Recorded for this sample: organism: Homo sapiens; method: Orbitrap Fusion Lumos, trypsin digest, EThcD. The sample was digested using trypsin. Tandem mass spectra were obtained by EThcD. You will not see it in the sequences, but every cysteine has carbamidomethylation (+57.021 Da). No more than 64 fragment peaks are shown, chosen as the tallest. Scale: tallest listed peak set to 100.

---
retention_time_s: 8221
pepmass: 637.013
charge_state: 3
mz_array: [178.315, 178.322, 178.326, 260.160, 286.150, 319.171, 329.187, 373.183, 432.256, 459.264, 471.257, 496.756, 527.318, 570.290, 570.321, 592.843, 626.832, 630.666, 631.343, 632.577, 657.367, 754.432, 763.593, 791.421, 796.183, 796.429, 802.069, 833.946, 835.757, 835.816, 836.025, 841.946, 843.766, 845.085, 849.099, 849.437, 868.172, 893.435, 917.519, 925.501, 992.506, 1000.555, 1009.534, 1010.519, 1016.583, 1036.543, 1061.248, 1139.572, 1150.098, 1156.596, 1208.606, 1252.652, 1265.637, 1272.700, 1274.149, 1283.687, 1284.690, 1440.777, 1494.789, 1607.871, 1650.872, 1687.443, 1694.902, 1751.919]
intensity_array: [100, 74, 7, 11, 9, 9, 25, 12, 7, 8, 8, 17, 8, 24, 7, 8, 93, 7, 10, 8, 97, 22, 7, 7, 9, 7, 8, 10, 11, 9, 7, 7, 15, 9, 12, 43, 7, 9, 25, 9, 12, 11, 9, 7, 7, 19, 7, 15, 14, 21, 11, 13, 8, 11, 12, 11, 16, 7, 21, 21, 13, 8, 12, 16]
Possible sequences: {"LENPVGDPAVFLPQLSGR": 0.99}
Modifications: none
Backbone bonds with an ion: 13 of 17
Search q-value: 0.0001
Precursor neutral mass: 1908.017 Da
Order not shown by the fragments: L1-E2, N3-P4, P8-A9, P13-Q14
Fragment matches: 319.171 y3, 432.256 y4, 657.367 y6, 329.187 y6^2, 917.519 y8, 459.264 y8^2, 1016.583 y9, 592.843 y11^2, 833.946 y16^2, 754.432 z7, 1283.687 z12, 1650.872 z16, 893.435 b9, 992.506 b10, 1139.572 b11, 1252.652 b12, 260.160 c2, 471.257 c4, 570.321 c5, 1009.534 c10, 1156.596 c11, 1494.789 c14, 1607.871 c15, 1694.902 c16, 1751.919 c17, 1284.690 z12+H, 1440.777 z14+H